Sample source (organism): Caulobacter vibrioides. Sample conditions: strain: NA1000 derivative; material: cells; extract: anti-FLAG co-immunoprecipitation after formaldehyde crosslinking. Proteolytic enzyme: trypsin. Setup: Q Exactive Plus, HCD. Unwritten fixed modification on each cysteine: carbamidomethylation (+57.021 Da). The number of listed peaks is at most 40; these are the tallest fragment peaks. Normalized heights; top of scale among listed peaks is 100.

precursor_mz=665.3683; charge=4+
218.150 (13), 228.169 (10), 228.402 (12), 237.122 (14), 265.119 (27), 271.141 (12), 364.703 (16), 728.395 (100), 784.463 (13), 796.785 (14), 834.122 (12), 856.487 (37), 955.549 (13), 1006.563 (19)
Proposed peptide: AAQTYLADEKSWLLLVKPEAAAAAK (fairly high)
Precursor mass error: +0.5 ppm
Share of listed intensity explained: 86%
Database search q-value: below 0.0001
Protein match: Peptidase, M16 family (CCNA_02721, A0A0H3CCX1)
Position in protein: 952-976
Observed mass: 2657.444 Da
Fragment annotation: {"y2": 218.150, "y8": 728.395, "y8^2+": 364.703, "y9": 856.487, "y10": 955.549, "y15^2+": 784.463, "y22^3+": 796.785, "b3": 271.141, "int. VK": 228.169, "int. TY-CO": 237.122, "int. TY": 265.119}